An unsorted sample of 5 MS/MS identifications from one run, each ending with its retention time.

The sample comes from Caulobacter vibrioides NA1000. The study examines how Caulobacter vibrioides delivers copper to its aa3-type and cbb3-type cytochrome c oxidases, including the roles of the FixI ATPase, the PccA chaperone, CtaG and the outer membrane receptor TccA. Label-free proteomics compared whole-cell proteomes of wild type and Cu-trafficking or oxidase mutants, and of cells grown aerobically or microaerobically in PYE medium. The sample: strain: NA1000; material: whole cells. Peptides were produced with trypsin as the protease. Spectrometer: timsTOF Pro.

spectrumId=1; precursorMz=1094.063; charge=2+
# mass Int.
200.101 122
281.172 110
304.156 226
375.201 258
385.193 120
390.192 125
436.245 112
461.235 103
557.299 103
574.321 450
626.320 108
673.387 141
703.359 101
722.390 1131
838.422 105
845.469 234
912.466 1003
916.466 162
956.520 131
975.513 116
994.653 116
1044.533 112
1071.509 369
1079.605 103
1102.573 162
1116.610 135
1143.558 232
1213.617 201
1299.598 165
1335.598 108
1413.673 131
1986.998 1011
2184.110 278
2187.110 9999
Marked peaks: 304.16 is y2 +ER, 375.20 is y3 +A, 722.39 is y6 +PHL, 1071.51 is y9 +SFD, 1213.62 is y11 +AA, 1413.67 is y13 +AE, 912.47 is y17(2+), 1987.00 is y18 +Y, 461.24 is b4, 574.32 is b5 +I, 845.47 is b8 +SLA, 1116.61 is b11 +EAA, 956.52 is b9-H2O, 2187.11 is p
Best match: TVYPISLAEAASFDPHLAER
Confidence in the match: 0.99
Runners-up: none
RT: 42.1 min

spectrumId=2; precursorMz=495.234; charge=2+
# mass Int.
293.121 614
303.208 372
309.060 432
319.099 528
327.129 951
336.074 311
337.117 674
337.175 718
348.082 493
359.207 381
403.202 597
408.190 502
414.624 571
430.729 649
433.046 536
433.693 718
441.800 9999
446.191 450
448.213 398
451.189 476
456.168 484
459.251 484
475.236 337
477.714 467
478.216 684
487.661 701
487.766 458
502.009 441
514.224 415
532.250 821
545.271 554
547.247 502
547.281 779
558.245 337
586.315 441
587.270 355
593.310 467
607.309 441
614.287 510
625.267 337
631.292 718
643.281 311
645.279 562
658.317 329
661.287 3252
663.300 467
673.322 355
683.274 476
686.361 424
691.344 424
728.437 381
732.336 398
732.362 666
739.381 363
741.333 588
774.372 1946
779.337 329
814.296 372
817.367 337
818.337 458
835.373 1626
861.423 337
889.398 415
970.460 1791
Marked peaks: 403.20 is y3 +NNR, 532.25 is y4 +E, 661.29 is y5 +E, 774.37 is y6 +I, 861.42 is y7 +S, 587.27 is b5, 643.28 is y5-H2O
Best match: QSIEENNR
Confidence in the match: 0.99
Runners-up: none
RT: 11.7 min

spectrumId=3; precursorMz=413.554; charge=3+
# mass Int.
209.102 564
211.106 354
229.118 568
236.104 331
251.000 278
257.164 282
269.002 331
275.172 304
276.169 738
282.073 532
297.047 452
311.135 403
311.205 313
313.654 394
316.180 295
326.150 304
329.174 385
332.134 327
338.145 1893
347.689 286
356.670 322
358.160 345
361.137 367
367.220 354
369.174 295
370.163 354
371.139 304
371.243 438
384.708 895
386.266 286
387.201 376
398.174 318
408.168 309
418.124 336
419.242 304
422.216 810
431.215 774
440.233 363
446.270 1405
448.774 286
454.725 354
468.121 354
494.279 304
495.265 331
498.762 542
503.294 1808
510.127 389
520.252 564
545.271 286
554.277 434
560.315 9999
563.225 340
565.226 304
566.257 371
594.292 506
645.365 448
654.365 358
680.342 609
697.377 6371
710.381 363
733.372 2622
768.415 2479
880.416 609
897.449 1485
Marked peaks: 276.17 is y2 +TR, 446.27 is y4 +GL, 503.29 is y5 +G, 560.32 is y6 +G, 697.38 is y7 +H, 768.42 is y8 +A, 384.71 is y8(2+), 897.45 is y9 +E, 498.76 is y10(2+) +V, 371.24 is y3-H2O, 680.34 is y7-NH3, 880.42 is y9-NH3, 440.23 is y9-H2O(2+), 554.28 is y11-H2O(2+), 209.10 is AH internal, 211.11 is EV-H2O internal, 229.12 is EV internal, 338.15 is EAH internal, 358.16 is EVE internal
Best match: IEVEAHGGGLTR
Confidence in the match: 0.99
Runners-up: none
RT: 20.9 min

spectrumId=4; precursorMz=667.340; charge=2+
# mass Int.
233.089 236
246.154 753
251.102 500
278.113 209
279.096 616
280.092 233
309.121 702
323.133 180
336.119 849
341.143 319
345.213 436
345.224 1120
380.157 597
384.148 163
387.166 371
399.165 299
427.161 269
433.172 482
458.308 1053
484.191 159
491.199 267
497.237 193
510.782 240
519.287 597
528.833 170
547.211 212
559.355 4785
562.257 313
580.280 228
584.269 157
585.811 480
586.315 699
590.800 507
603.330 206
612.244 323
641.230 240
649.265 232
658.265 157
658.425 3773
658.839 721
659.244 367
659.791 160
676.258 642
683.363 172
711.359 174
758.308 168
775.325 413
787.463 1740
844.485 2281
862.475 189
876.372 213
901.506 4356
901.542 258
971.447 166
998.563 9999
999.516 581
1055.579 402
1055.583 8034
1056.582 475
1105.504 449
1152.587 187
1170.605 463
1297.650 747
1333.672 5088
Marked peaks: 246.15 is y2 +AR, 345.22 is y3 +V, 458.31 is y4 +L, 559.36 is y5 +T, 658.43 is y6 +V, 787.46 is y7 +E, 844.49 is y8 +G, 901.51 is y9 +G, 998.56 is y10 +P, 1055.58 is y11 +G, 1170.61 is y12 +D, 585.81 is y12(2+), 279.10 is b2 +YD, 336.12 is b3 +G, 433.17 is b4 +P, 547.21 is b6 +GG, 676.26 is b7 +E, 775.33 is b8 +V, 876.37 is b9 +T, 519.29 is y11-H2O(2+), 1152.59 is y12-H2O, 971.45 is b10-H2O, 251.10 is a2, 1333.67 is p, 341.14 is PGGE internal, 1056.58 is y11 iso1
Best match: YDGPGGEVTLVAR
Confidence in the match: 0.99
Runners-up: none
RT: 31.7 min

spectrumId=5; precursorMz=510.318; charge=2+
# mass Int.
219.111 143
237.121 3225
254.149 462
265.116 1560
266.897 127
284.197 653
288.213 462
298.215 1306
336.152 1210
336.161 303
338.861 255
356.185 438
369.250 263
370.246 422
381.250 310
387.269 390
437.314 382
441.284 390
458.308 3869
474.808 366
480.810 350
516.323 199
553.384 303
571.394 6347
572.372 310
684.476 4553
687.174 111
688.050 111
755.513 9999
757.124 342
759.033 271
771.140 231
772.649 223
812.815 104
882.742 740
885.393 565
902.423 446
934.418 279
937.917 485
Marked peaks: 387.27 is y3 +VLR, 458.31 is y4 +A, 571.39 is y5 +I, 684.48 is y6 +L, 755.51 is y7 +A, 265.12 is b2 +TY, 336.15 is b3 +A, 370.25 is y3-NH3, 441.28 is y4-NH3, 237.12 is a2, 284.20 is IAV internal, 369.25 is ALIA internal
Best match: TYALIAVLR
Confidence in the match: 0.99
Runners-up: none
RT: 40.7 min